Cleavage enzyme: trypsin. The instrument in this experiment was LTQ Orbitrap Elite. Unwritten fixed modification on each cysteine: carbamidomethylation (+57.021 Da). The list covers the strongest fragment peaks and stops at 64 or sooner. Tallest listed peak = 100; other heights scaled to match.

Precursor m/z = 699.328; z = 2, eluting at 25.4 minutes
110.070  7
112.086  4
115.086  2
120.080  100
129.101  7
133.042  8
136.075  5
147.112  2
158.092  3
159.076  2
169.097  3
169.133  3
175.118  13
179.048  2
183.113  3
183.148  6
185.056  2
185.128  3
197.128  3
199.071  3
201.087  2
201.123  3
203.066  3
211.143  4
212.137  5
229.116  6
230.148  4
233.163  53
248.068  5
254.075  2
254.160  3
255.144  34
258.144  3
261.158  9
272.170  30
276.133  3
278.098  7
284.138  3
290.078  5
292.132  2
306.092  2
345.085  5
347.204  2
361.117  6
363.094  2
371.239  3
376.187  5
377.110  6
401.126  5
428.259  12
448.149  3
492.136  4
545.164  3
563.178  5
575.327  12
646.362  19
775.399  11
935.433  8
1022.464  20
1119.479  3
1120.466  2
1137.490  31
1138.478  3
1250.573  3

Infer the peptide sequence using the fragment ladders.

With m/z 699.328 and charge 2+, the precursor has a neutral mass of 1396.641 Da.

Starting from water plus a proton (19.018), the y series reads from the C-terminus:
y1 175.118: +156.100 = R
y2 272.170: +97.052 = P
y3 371.239: +99.069 = V
y4 428.259: +57.020 = G
y5 575.327: +147.068 = F
y6 646.362: +71.035 = A
y7 775.399: +129.037 = E
y8 935.433: +160.034 = C(+57.02)
y9 1022.464: +87.031 = S
y10 1137.490: +115.026 = D
y11 1250.573: +113.083 = L/I
How far from the last y ion to MH+? 147.08 = F

b ladder as read from the N-terminus, with a proton (1.007) as the base:
b2 261.158: +260.151 = a gap that fits F + L/I (order open)
b3 376.187: +115.029 = D

The peptide that matches is FLDSCEAFGVPR, with a calculated mass of 1396.645 Da. These steps cannot tell L from I.

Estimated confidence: 0.99
Peak labels: y(1) +R (175.118), y(2) +P (272.170), y(3) +V (371.239), y(4) +G (428.259), y(5) +F (575.327), y(6) +A (646.362), y(7) +E (775.399), y(8) +C (935.433), y(9) +S (1022.464), y(10) +D (1137.490), y(11) +L (1250.573), b(2) +FL (261.158), b(3) +D (376.187), y(1)-NH3 (158.092), y(2)-H2O (254.160), y(2)-NH3 (255.144), y(10)-H2O (1119.479), y(10)-NH3 (1120.466), a(2) (233.163), internal-VP-CO (169.133), internal-DS-H2O (185.056), internal-VP (197.128), internal-EA (201.087), internal-LD-CO (201.123), internal-DS (203.066), internal-LD (229.116), internal-SC (248.068), internal-AFG (276.133), internal-CE (290.078), internal-DSC-H2O (345.085), internal-CEA (361.117), internal-DSC (363.094), internal-SCE (377.110), internal-SCEA (448.149), internal-DSCE (492.136), immonium R-NH3 (112.086), immonium F (120.080), immonium C(cam) (133.042)